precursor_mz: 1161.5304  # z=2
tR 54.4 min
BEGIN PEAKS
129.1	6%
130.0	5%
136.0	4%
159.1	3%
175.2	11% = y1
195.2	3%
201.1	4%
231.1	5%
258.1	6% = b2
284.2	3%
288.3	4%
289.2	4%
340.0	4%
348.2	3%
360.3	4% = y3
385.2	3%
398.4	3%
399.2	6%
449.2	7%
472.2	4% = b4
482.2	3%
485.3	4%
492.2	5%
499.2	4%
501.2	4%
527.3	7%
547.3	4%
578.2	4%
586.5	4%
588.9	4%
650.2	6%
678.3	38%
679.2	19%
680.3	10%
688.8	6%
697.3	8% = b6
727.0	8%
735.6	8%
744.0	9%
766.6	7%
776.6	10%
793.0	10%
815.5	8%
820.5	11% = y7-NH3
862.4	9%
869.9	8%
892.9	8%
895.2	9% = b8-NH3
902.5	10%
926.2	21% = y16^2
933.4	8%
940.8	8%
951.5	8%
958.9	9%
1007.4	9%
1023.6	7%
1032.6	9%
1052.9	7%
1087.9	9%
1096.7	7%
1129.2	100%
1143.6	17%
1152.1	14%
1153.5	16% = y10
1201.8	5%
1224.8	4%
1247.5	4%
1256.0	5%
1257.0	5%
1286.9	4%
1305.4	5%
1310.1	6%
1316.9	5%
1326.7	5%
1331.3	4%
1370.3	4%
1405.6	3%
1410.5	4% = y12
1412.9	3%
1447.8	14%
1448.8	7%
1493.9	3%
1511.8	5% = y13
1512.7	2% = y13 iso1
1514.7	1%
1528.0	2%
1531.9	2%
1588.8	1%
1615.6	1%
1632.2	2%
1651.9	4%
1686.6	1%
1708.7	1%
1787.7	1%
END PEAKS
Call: WAVDPQNTAWSNDDSKFGQR
Probability correct: 0.98
Next best: none close
PTMs: none; Monoisotopic mass: 2321.0461 Da; Explained intensity: 14%; Backbone bonds with an ion: 8 of 19; Protein: PIN2/TERF1-interacting telomerase inhibitor 1 (PINX1, Q96BK5); Protein's organism: Homo sapiens; Precursor neutral mass: 2321.046 Da

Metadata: Organism: Homo sapiens. Sample details: strain: HEK293T; material: cells; extract: GFP-Trap immunoprecipitate, on-bead tryptic digest. Proteins were proteolysed with trypsin. Instrument = Orbitrap Fusion; fragmentation = HCD. The fragment scans are low resolution (about ±0.5 m/z).